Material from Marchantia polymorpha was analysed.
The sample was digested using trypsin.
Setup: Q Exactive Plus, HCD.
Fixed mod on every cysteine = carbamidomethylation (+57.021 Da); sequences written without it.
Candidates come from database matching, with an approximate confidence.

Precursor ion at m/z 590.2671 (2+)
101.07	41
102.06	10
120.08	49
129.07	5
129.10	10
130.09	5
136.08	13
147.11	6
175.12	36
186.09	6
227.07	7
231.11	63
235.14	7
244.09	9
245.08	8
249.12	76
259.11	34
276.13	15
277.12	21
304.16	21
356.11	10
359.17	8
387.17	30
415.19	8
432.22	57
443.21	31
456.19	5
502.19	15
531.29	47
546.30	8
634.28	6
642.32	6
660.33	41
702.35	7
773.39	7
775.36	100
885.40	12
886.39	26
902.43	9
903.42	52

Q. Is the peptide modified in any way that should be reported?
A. None to report.

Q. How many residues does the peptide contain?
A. Peptide length = 9 residues.

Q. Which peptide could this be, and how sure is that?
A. EFQDEVQER (0.99)

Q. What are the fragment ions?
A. 775.36: y6, 249.12: a2, 432.22: y3, 903.42: y7, 120.08: Imm-F, 531.29: y4, 101.07: Imm-Q, 660.33: y5, 175.12: y1, 259.11: b2-H2O, 443.21: y7-H2O²⁺, 387.17: b3-H2O, 886.39: y7-NH3, 304.16: y2, 277.12: b2, 502.19: b4-H2O, 276.13: internal FQ, 885.40: y7-H2O, 102.06: a1, 244.09: internal QD, 415.19: y3-NH3, 245.08: internal DE, 227.07: internal DE-H2O, 642.32: y5-H2O